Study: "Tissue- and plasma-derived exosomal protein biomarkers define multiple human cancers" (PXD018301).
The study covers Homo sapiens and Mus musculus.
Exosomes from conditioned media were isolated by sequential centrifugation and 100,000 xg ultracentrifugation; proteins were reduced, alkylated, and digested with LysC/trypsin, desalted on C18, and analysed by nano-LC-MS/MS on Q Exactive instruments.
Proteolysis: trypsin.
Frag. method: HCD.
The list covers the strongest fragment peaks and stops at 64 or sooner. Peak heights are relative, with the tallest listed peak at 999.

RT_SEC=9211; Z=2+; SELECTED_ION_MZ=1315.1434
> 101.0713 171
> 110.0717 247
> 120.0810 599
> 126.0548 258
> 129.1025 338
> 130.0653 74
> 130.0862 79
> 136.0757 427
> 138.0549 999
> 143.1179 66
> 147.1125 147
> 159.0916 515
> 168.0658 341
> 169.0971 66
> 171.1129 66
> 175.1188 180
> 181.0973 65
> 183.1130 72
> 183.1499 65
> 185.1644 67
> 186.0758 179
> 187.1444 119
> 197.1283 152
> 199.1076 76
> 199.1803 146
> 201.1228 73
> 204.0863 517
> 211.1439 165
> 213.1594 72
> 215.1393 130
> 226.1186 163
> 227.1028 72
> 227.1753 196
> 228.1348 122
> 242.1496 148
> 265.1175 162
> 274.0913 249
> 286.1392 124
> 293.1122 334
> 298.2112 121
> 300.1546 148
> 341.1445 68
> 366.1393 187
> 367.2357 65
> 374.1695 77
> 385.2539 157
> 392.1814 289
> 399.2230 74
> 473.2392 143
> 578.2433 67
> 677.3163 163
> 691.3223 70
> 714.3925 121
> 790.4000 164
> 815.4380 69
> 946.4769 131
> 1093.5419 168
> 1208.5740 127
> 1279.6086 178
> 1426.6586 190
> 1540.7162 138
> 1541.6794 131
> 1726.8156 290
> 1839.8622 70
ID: EYVVGELIWNFADFMTNQSPLR [0.99]
PTMs: none; Molecular formula: C121H177N29O35S; Cleavages seen: 15 of 21; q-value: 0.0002
Assignments:
immonium Q: 101.0713
immonium F: 120.0810
immonium Y: 136.0757
immonium W: 159.0916
y(1): 175.1188
PL-CO internal: 183.1499
LI-CO internal: 199.1803
PL internal: 211.1439
LI internal: 227.1753
a(2): 265.1175
VGE internal: 286.1392
b(2): 293.1122
GEL internal: 300.1546
b(3)-H2O: 374.1695
y(3): 385.2539
b(3): 392.1814
VGEL internal: 399.2230
b(4)-H2O: 473.2392
b(6): 677.3163
y(6): 714.3925
b(7): 790.4000
y(7): 815.4380
y(8): 946.4769
y(9): 1093.5419
y(10): 1208.5740
y(11): 1279.6086
y(12): 1426.6586
y(13): 1540.7162
y(14): 1726.8156
y(15): 1839.8622